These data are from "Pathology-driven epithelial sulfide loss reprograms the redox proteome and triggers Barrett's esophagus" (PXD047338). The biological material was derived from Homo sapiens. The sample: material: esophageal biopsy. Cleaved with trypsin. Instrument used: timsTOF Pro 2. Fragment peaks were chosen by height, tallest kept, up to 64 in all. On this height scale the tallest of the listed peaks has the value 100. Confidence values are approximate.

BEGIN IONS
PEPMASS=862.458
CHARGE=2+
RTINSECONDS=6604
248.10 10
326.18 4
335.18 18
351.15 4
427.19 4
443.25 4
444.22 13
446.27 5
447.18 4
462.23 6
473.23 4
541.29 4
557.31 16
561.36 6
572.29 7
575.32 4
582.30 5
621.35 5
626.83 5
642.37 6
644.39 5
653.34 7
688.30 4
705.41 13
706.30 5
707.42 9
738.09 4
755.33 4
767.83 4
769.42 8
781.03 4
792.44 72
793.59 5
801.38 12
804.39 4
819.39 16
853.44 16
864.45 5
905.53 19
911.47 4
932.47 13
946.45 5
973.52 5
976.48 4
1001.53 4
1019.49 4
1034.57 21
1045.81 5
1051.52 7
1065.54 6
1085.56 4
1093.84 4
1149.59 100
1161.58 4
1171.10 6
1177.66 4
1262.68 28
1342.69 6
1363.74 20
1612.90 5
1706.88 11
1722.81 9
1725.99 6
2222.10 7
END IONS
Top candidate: GW(kyn)ITIDEISGSIITSK
Probability correct: 85%
PTMs: oxidation to kynurenine on W2; Explained intensity: 64%; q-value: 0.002; Protein match: Desmocollin-3 (DSC3, Q14574); Protein positions: 516-531; Organism: Homo sapiens; Observed mass: 1722.901 Da; Residues whose order the peaks leave open: G1-W2, G10-S11, T14-K16
Peak identities:
ion	m/z
b2	248.10
y3	335.18
int. ITID	443.25
b4-H2O	444.22
b4	462.23
b5-H2O	557.31
y5	561.36
b5	575.32
y7	705.41
y8	792.44
b7-H2O	801.38
b7	819.39
precursor-H2O++	853.44
y9	905.53
b8	932.47
b9	1019.49
y10	1034.57
y11	1149.59
y12	1262.68
y13	1363.74